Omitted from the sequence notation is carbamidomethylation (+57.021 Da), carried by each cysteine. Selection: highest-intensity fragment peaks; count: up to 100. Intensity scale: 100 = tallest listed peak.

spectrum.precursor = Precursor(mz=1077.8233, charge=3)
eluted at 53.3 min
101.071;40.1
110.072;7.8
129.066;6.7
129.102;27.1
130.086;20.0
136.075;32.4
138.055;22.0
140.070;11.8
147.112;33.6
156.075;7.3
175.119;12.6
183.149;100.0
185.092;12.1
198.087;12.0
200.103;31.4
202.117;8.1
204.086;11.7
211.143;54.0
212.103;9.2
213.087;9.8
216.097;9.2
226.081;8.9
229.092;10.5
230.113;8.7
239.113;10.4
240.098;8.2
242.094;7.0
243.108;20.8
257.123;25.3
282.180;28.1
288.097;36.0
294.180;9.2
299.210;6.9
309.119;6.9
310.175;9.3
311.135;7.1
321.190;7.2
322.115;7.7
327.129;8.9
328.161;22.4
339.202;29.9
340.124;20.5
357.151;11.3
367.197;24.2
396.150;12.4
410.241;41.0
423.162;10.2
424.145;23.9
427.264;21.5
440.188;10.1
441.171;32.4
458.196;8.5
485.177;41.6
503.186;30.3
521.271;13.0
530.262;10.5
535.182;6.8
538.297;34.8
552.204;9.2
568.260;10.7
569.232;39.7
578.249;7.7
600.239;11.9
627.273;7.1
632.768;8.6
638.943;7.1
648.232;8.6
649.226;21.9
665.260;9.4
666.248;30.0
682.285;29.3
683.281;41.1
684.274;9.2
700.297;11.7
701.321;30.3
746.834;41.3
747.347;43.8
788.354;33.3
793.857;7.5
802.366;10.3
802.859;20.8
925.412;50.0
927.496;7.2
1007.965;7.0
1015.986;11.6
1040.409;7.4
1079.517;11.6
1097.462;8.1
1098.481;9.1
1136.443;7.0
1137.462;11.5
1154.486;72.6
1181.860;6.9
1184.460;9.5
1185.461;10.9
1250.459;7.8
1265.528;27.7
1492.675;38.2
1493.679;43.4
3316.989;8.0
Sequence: (+43.01)-QTN(+0.98)NQNWGSQPIAQQPLQGGDHSGNYGYK
Posterior probability: 0.20
Competing matches: (+43.01)-QTNNQN(+0.98)WGSQPIAQQPLQGGDHSGNYGYK (prob. 0.20); (+43.01)-QTNNQ(+0.98)NWGSQPIAQQPLQGGDHSGNYGYK (prob. 0.15); (+43.01)-QTNN(+0.98)QNWGSQPIAQQPLQGGDHSGNYGYK (prob. 0.15)
Observed mass: 3230.448 Da
Peak identities under the best match: 147.112 y(1), 310.175 y(2), 367.197 y(3), 530.262 y(4), 701.321 y(6), 788.354 y(7), 925.412 y(8), 1097.462 y(10), 1154.486 y(11), 1492.675 y(14), 1079.517 y(20)++, 129.102 y(1)-H2O, 130.086 y(1)-NH3, 257.123 y(4)-NH3++, 627.273 y(5)-NH3, 1137.462 y(11)-NH3, 569.232 y(11)-NH3++, 632.768 y(12)-H2O++, 1184.460 b(10)-H2O, 1185.461 b(10)-NH3, 243.108 QGG internal, 282.180 PIA internal, 322.115 DHS-H2O internal, 328.161 AQQ internal, 339.202 QPI internal, 340.124 DHS internal, 357.151 NQN internal, 410.241 QPIA internal, 538.297 PIAQQ internal, 101.071 immonium Q, 110.072 immonium H, 136.075 immonium Y, 1493.679 y(14) isotope

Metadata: The sample was taken from Homo sapiens. Recorded for this sample: strain: primary human umbilical vein endothelial cells (HUVEC); material: cells; extract: nuclear protein fraction; treatment: untreated control; method: Q Exactive, data-dependent label-free. Peptides were produced with trypsin as the protease. Fragmentation | HCD.